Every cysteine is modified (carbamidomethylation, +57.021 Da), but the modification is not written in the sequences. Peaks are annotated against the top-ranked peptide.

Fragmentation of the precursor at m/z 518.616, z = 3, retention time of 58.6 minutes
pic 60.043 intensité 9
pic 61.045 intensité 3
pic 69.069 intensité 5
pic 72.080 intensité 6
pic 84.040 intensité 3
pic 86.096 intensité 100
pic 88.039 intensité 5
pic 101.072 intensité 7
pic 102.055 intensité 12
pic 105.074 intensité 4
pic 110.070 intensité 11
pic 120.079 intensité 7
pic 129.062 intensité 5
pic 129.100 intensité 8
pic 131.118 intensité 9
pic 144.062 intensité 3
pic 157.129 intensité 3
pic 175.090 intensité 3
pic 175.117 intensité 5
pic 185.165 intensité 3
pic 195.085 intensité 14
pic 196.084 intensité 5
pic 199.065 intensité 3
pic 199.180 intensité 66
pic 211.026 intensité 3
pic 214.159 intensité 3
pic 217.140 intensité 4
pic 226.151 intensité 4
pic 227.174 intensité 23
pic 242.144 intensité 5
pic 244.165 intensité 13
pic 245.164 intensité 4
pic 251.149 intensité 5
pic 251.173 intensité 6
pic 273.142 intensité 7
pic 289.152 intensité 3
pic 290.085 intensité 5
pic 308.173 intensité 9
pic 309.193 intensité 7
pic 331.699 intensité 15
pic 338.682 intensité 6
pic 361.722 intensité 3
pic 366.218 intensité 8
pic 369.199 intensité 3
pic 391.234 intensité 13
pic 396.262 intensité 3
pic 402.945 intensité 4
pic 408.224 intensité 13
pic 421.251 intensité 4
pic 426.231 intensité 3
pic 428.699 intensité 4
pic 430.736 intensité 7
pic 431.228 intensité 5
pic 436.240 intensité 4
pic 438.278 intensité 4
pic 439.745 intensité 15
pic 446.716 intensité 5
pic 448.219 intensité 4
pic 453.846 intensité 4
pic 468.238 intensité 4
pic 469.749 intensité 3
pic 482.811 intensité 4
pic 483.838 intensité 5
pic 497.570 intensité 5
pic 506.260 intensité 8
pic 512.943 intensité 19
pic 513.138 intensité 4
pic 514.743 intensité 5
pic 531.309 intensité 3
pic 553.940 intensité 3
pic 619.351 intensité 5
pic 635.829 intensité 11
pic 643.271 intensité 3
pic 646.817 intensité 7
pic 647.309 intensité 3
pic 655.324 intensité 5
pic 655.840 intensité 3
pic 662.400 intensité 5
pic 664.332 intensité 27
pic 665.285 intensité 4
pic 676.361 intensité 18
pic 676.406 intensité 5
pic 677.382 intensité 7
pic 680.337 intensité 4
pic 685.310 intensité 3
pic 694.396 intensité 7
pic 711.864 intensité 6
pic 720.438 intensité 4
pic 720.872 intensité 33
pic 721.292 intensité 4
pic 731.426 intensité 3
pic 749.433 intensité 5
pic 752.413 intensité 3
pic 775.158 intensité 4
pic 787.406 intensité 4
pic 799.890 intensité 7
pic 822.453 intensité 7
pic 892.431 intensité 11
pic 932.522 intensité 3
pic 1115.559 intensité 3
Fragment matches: y2 +PK at 244.165 | y3 +F at 391.234 | y4 +D at 506.260 | y5 +L at 619.351 | y6 +G at 676.361 | y6 2+ at 338.682 | y8 +SE at 892.431 | y8 2+ at 446.716 | y11 2+ +HLQ at 635.829 | y12 2+ +G at 664.332 | y13 2+ +L at 720.872 | b2 +LL at 227.174 | b4 +GH at 421.251 | b6 +LQ at 662.400 | b6 2+ at 331.699 | b7 +S at 749.433 | b8 2+ +E at 439.745 | b12 2+ at 655.840 | y1-H2O at 129.100 | y7-H2O at 787.406 | y10-H2O at 1115.559 | y12-H2O 2+ at 655.324 | y13-H2O 2+ at 711.864 | b7-H2O at 731.426 | b7-H2O 2+ at 366.218 | b8-H2O 2+ at 430.736 | b8-NH3 2+ at 431.228 | a2 at 199.180 | parent-NH3 3+ at 512.943 | internal-GH at 195.085 | internal-HL at 251.149 | Imm-S at 60.043 | Imm-L/I at 86.096 | Imm-D at 88.039 | Imm-Q at 101.072 | Imm-E at 102.055 | Imm-H at 110.070 | Imm-F at 120.079
Peptide: LLGHLQSEGLDFPK, probability 0.99
Modified residues: none
Monoisotopic mass: 1552.8249 Da
Share of listed intensity explained: 65%
Backbone bonds with an ion: 11 of 13
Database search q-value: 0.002
Peptide ends: one end was not made by the enzyme
Order not fixed by the main ion series: L5-Q6, P13-K14

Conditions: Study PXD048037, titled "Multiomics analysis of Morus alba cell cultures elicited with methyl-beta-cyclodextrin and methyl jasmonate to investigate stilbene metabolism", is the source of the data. The sample under study is from Morus alba. Sample details: material: suspension culture cells; extract: total protein, phenol extraction, tryptic digest. Enzyme used for proteolysis: trypsin. These are CID spectra acquired on 6550 iFunnel Q-TOF LC/MS.